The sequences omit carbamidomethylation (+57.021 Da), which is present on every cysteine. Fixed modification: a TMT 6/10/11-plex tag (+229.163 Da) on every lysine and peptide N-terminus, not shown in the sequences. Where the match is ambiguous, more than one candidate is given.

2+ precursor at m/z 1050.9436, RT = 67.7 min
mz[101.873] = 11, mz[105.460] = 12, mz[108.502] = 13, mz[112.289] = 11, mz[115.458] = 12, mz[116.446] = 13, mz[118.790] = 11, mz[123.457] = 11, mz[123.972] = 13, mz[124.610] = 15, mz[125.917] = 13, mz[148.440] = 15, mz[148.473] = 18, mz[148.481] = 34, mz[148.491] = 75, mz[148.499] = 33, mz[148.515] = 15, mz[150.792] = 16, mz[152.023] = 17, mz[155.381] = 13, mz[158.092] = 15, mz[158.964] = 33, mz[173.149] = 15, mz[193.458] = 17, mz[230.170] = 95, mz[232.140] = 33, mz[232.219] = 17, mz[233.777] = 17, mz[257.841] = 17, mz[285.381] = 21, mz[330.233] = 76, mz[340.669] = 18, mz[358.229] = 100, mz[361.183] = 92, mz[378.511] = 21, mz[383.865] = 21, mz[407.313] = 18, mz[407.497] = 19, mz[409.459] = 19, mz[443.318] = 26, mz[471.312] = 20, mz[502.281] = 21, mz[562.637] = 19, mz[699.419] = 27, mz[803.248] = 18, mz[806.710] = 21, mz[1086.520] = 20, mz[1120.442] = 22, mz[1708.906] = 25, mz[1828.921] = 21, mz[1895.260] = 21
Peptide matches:
1. QLLDS(ph)DEEQEEDEGR: high, 90%
Monoisotopic mass: 2099.8735 Da | Precursor error: -0.4 ppm | Explained intensity: 39% | Bonds covered: 6 of 14 | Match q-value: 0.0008 | Source protein: Protein timeless homolog (TIMELESS, Q9UNS1) | Residues: 1169-1183 | Species: Homo sapiens | Precursor neutral mass: 2099.873 Da | Stretches of unproven order: L3-D4, S5-D6, E7-D12, G14-R15
Assigned peaks: 158.092 (y1-NH3) | 230.170 (intact tag) | 232.140 (y2) | 330.233 (a1) | 358.229 (b1) | 361.183 (y3) | 443.318 (a2) | 471.312 (b2) | 699.419 (b4) | 1120.442 (y9)

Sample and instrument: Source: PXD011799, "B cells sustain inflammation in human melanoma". The biological material was derived from Homo sapiens. The sample: material: EBV-immortalized B cells (peripheral blood and tumor-associated); extract: TiO2 phosphopeptide enrichment; fraction: 9. The protease here was trypsin. The peptide ions were fragmented by HCD; the mass spectrometer was Orbitrap Fusion Lumos.